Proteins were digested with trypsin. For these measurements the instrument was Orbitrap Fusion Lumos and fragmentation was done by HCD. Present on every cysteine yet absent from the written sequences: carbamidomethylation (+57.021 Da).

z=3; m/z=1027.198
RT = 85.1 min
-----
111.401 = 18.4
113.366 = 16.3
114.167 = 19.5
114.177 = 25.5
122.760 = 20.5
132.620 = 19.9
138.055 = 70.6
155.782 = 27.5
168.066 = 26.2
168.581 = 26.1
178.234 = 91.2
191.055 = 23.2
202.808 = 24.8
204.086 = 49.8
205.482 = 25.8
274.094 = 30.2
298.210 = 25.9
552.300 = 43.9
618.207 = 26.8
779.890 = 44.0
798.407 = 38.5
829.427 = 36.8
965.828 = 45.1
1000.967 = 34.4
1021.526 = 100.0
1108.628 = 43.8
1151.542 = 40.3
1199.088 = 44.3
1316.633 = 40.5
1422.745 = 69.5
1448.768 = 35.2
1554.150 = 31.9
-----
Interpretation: ALLFTHDQFQDKNVDQASGSVLLYLEK - 0.90
PTMs: none; Chemical formula: C139H215N35O44; Matched intensity: 43%; Order not shown by the fragments: A1-L3, F4-H6, Q8-D11, K12-N13, D15-A17, S18-V21, Y24-K27
Matched peaks: 552.30 (y4); 1108.63 (y10); 1422.75 (y13); 1199.09 (y21^2); 298.21 (b3); 798.41 (b7); 1316.63 (b11); 779.89 (b13^2); 829.43 (b14^2); 1151.54 (b21^2); 1021.53 (parent-NH3^3)